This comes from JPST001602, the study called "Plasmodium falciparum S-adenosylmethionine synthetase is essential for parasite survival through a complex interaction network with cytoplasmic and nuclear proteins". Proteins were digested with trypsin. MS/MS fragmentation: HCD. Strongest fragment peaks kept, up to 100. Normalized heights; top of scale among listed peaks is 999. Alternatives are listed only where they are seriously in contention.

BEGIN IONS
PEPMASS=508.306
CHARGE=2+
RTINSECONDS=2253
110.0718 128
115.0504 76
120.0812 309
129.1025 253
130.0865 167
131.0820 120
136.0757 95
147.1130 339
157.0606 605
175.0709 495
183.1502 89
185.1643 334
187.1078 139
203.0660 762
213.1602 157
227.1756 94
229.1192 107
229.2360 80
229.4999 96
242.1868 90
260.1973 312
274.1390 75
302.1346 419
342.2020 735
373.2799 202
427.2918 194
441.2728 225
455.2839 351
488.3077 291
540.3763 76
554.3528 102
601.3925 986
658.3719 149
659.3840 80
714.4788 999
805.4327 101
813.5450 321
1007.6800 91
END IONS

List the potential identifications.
{"SDVILDLIK": "confident"}

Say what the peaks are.
129.1025  y1-H2O
130.0865  y1-NH3
147.1130  y1
175.0709  a2
185.1643  int VI-CO
203.0660  b2
213.1602  int VI
227.1756  int IL
229.1192  int LD
242.1868  y2-H2O
260.1973  y2
274.1390  a3
302.1346  b3
342.2020  int ILD
373.2799  y3
441.2728  int DVIL
455.2839  int ILDL
488.3077  y4
601.3925  y5
714.4788  y6
813.5450  y7